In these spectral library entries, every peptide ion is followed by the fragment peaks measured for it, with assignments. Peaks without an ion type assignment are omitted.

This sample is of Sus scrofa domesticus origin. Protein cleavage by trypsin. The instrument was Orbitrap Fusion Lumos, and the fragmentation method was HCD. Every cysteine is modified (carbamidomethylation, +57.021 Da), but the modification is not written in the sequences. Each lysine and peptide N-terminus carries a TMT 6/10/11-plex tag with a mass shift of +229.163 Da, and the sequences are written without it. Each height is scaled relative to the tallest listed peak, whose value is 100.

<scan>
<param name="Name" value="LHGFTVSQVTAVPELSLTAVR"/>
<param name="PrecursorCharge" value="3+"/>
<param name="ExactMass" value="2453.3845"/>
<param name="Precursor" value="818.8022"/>
<masses>110.071 120.081 175.119 230.170 315.259 340.186 342.705 343.254 384.224 393.229 433.758 477.274 480.314 486.280 537.334 541.303 550.308 684.403 759.471 767.439 785.451 884.519 888.513 953.539 985.565 1155.669 1256.719</masses>
<heights>13.2 8.5 13.0 100.0 5.5 3.7 5.5 9.6 25.1 11.4 4.8 8.2 5.1 3.3 6.4 4.1 3.8 6.3 6.6 4.5 9.3 5.5 3.4 5.8 28.2 3.3 4.0</heights>
<annotation>"imm. H" "imm. F" "y1" "cleaved tag" "a1" "internal PEL" "b4++" "b1" "b5-H2O++" "b5++" "b6-H2O++" "b7-H2O++" "b2" "b7++" "b3" "b8-H2O++" "b8++" "b4" "y7" "b5-H2O" "b5" "b6" "y8" "b7-H2O" "y9" "y11" "y12"</annotation>
</scan>
ID confidence: 99%

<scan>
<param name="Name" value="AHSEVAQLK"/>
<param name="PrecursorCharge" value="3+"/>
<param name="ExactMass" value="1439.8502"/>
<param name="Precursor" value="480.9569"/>
<masses>110.071 189.087 199.071 200.103 217.082 219.637 230.170 254.147 263.153 273.212 301.207 318.669 327.674 368.203 376.276 377.208 410.272 438.267 489.360 497.303 507.288 525.299 599.408 600.392 617.419 626.346 636.331 654.341 671.429 688.456 725.414 753.409 787.524 824.447</masses>
<heights>8.7 3.9 6.6 7.1 8.4 55.3 72.7 57.3 52.0 12.6 38.9 53.7 80.1 7.3 100.0 16.8 18.7 73.9 76.0 8.7 18.3 34.7 4.7 36.3 26.4 24.1 11.1 73.0 7.6 29.1 7.8 15.3 3.9 8.7</heights>
<annotation>"imm. H" "internal SE-CO" "internal SE-H2O" "internal AQ" "internal SE" "b2++" "cleaved tag" "b3-H2O++" "b3++" "a1" "b1" "b4-H2O++" "b4++" "b5-H2O++" "y1" "b5++" "a2" "b2" "y2" "a3" "b3-H2O" "b3" "y3-H2O" "y3-NH3" "y3" "a4" "b4-H2O" "b4" "y4-NH3" "y4" "a5" "b5" "y5" "b6"</annotation>
</scan>
ID confidence: 99%

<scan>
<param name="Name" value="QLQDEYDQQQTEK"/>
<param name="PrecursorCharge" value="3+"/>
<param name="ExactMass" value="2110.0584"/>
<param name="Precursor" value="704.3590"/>
<masses>136.075 230.170 330.234 358.229 376.276 443.318 471.313 487.308 505.318 571.376 599.371 606.366 714.398 716.413 717.398 734.424 815.445 843.440 862.481 978.508 1006.503 1121.528</masses>
<heights>30.5 100.0 10.4 37.2 54.1 4.9 30.1 10.5 29.8 6.0 23.6 38.4 64.6 7.6 10.3 14.0 18.3 53.7 4.6 8.7 8.6 20.3</heights>
<annotation>"imm. Y" "cleaved tag" "a1" "b1" "y1" "a2" "b2" "y2-H2O" "y2" "a3" "b3" "y3" "b4" "y4-H2O" "y4-NH3" "y4" "a5" "b5" "y5" "a6" "b6" "b7"</annotation>
</scan>
ID confidence: 99%

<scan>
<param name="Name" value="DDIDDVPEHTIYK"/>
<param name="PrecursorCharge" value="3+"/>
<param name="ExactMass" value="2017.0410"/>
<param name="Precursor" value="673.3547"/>
<masses>110.071 136.075 230.170 345.197 376.275 460.224 539.339 652.422 688.334 753.470 803.361 902.429</masses>
<heights>22.4 5.1 100.0 17.1 33.1 14.0 18.8 10.8 8.6 9.6 47.1 10.6</heights>
<annotation>"imm. H" "imm. Y" "cleaved tag" "b1" "y1" "b2" "y2" "y3" "b4" "y4" "b5" "b6"</annotation>
</scan>
ID confidence: 99%

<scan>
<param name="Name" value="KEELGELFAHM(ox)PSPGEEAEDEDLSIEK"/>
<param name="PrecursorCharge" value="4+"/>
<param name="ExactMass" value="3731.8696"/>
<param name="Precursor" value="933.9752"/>
<masses>110.071 120.081 155.081 173.128 201.123 230.170 245.076 284.124 376.276 413.166 423.260 484.203 487.308 505.318 508.313 572.834 587.426 618.402 629.376 702.910 705.434 716.472 738.429 806.958 807.458 818.518 845.513 958.596 1144.659 1257.746 1376.815 1404.811 1475.849</masses>
<heights>41.2 11.4 10.9 6.9 8.4 100.0 11.3 21.1 49.0 21.1 10.2 8.1 10.3 64.5 11.3 73.1 7.9 30.7 82.5 63.8 52.0 6.1 77.6 16.8 20.0 18.6 8.7 7.7 21.8 11.8 6.2 11.7 13.8</heights>
<annotation>"imm. H" "imm. F" "internal PG" "internal LS-CO" "internal LS" "cleaved tag" "internal ED" "internal PGE" "y1" "internal PGEE" "b3++" "internal PGEEA" "y2-H2O" "y2" "b5++" "b6++" "b1" "y3" "b7++" "b8++" "y4" "b2" "b9++" "b10++" "b10++ 13C" "y5" "b3" "b4" "b6" "b7" "a8" "b8" "b9"</annotation>
</scan>
ID confidence: 98%